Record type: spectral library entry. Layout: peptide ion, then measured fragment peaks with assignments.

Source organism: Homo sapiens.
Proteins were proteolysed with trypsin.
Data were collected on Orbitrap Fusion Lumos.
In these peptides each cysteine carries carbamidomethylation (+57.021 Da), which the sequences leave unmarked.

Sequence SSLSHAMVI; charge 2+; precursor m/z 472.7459
(101.071 10)
(104.052 9) "M immonium"
(110.071 39) "H immonium"
(120.080 16)
(129.065 13)
(129.102 62)
(130.086 8)
(132.101 78) "y1"
(136.075 22)
(147.076 21) "a2"
(147.112 21)
(171.149 23)
(175.071 12) "b2"
(175.119 18)
(178.214 9)
(183.113 8)
(185.164 35)
(187.144 11)
(197.128 13)
(199.144 10)
(199.180 10)
(201.123 9)
(213.159 11) "y2-H2O"
(215.138 13)
(225.098 8)
(228.134 13)
(231.170 23) "y2"
(235.118 13)
(242.150 39)
(260.198 9)
(296.135 15) "int SHA"
(319.666 38)
(343.668 10)
(359.689 8)
(409.219 10) "int LSHA"
(419.251 30)
(427.174 9) "int SHAM"
(446.224 9)
(467.777 35)
(491.282 37)
(494.237 9) "b5-H2O"
(512.248 15) "b5"
(523.294 11)
(540.260 12)
(555.287 13) "a6"
(565.273 12) "b6-H2O"
(571.392 16)
(583.283 96) "b6"
(604.366 68)
(627.293 10)
(633.359 21)
(639.328 15) "y6-H2O"
(654.368 9)
(686.330 18) "a7"
(696.313 16) "b7-H2O"
(700.435 36)
(703.433 35)
(714.324 100) "b7"
(731.423 15)
(747.402 19)
(785.389 10)
(813.391 32) "b8"
(837.492 9)
(934.543 17)
Estimated probability: 98%

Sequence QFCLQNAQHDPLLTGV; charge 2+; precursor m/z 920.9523
(159.076 22) "int TG"
(159.091 9)
(175.108 21) "y2"
(181.096 10)
(183.149 16) "int PL-CO"
(187.143 17) "int LT-CO"
(211.143 31) "int PL"
(215.138 26) "int LT"
(231.112 30)
(248.139 33) "a2"
(253.093 16) "int HD"
(259.105 12) "b2-NH3"
(276.131 21) "b2"
(276.160 21) "y3"
(345.151 16)
(371.229 20) "y4-H2O"
(419.138 100) "b3-NH3"
(436.164 37) "b3"
(441.214 20)
(463.235 13)
(549.243 16) "b4"
(566.232 33)
(599.377 24) "y6"
(612.760 47) "b10-H2O²⁺"
(660.280 24) "b5-NH3"
(661.292 17) "b11-H2O²⁺"
(661.783 25) "b11-NH3²⁺"
(678.303 20)
(694.285 24)
(703.832 29)
(718.334 25) "b12-NH3²⁺"
(726.832 18) "b12²⁺"
(804.414 16)
(807.375 23)
(816.387 16)
(845.365 25) "b7-NH3"
(851.464 21) "y8"
(859.384 14)
(868.935 13)
(875.443 25)
(889.455 16)
(961.524 13) "y9-H2O"
(967.403 19)
(972.467 17)
(1011.850 15)
(1022.505 24)
(1050.535 15)
(1088.513 14)
(1110.450 20)
(1133.537 25)
(1150.572 35)
(1164.618 16) "y11"
(1177.526 18)
(1224.520 38) "b10-H2O"
(1225.500 97) "b10-NH3"
(1242.524 26) "b10"
(1249.635 38)
(1396.706 25)
(1435.655 51) "b12-NH3"
(1453.641 17)
(1548.744 24) "b13-NH3"
(1565.800 26) "y14"
(1566.759 18)
Estimated probability: 99%